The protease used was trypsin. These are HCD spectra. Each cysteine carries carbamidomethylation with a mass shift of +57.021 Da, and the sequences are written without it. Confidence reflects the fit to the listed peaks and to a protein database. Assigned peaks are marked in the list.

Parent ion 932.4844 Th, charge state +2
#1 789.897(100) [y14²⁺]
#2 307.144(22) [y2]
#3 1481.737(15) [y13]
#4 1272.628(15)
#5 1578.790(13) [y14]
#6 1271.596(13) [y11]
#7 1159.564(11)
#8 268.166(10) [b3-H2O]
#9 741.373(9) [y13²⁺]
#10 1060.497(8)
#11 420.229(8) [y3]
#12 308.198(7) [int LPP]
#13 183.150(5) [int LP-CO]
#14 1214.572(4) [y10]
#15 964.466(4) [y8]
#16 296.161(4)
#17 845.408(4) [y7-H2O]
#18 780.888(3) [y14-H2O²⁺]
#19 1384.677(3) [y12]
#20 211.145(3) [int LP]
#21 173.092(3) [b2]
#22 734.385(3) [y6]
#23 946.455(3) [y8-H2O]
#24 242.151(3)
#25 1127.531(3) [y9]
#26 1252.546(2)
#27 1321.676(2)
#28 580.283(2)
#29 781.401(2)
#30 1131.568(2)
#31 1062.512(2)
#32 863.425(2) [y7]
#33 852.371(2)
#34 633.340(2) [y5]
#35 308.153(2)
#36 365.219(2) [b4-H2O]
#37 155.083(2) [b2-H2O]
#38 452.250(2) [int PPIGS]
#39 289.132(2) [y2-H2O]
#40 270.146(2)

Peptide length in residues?
Residue count: 17.

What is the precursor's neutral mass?
1862.954 Da, calculated as (m/z − 1.00728) × 2.

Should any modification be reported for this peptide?
Negative.

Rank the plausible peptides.
ATLPPIGSYTETNVICK (prob. 0.99)

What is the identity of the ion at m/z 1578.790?
For m/z 1578.790, the assignment is y14: the last 14 residues (PPIGSYTETNVICK), charge 1+.

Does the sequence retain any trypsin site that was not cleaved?
There are none.

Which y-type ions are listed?
y2, y3, y5, y6, y7, y8, y9, y10, y11, y12, y13 and y14.